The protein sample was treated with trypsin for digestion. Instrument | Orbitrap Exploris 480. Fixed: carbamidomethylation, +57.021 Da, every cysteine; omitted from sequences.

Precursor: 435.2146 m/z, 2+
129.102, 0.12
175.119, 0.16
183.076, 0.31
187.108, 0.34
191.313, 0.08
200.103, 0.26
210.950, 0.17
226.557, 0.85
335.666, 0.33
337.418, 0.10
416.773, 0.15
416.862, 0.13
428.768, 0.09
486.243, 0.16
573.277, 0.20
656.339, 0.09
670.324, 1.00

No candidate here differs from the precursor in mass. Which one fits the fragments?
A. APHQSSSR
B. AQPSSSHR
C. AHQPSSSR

AQPSSSHR (B).

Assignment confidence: 99%
Marked peaks:
y1 175.119
y4 486.243
y5 573.277
y6 670.324
y6^2+ 335.666
b2 200.103
b2-NH3 183.076